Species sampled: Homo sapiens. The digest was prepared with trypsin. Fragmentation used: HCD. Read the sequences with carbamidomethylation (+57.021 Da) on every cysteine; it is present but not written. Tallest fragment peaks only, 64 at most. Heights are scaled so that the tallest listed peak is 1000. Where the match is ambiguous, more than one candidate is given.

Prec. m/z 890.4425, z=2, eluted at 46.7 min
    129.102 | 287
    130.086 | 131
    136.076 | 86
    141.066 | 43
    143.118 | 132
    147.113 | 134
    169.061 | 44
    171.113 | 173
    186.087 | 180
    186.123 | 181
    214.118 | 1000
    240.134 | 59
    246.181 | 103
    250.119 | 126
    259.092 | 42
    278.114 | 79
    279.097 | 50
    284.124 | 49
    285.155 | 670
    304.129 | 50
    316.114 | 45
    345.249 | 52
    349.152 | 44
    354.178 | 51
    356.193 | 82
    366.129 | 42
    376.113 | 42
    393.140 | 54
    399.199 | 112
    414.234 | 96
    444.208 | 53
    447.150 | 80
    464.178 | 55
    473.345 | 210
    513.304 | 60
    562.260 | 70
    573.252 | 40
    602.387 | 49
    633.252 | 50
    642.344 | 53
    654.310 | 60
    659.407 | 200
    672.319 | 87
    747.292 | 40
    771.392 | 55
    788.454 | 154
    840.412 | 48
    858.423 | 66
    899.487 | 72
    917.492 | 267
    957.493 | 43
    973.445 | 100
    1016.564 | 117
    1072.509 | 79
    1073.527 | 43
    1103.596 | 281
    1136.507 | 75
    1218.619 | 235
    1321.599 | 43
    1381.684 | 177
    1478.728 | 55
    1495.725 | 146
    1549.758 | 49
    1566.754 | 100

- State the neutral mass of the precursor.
  The expression (m/z − 1.00728) × 2 evaluates to 1778.870 Da.

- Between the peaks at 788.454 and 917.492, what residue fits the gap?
  Gap: 129.038 | Match: glutamate (E) | Residue mass: 129.043

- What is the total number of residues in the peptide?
  It contains 16 residues.

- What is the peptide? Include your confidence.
  [Carbamyl]-AVANYDSVEEGEKVVK (0.99)

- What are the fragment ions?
  y1-H2O 129.102
y1-NH3 130.086
immonium Y 136.076
internal-VA-CO 143.118
y1 147.113
internal-VA 171.113
internal-AN 186.087
a2 186.123
b2 214.118
y2 246.181
internal-NY-CO 250.119
internal-EE 259.092
internal-NY 278.114
internal-YD 279.097
b3 285.155
internal-EEG 316.114
y3 345.249
internal-ANY 349.152
internal-YDS 366.129
internal-NYD 393.140
b4 399.199
internal-GEKV 414.234
internal-EGEK 444.208
internal-ANYD 464.178
y4 473.345
b5 562.260
y5 602.387
y6 659.407
b7-NH3 747.292
y7 788.454
y8-H2O 899.487
y8 917.492
y9 1016.564
y10 1103.596
y11 1218.619
y12 1381.684
y13 1495.725
y14 1566.754

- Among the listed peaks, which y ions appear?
  y1, y2, y3, y4, y5, y6, y7, y8, y9, y10, y11, y12, y13 and y14.

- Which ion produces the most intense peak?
  m/z 214.118 is assigned as b2, that is, the first 2 residues (AV), charge 1+.

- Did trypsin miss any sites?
  1 left uncut: after K13.

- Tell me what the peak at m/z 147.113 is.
  That peak, m/z 147.113, is y1: the last residue (K), charge 1+.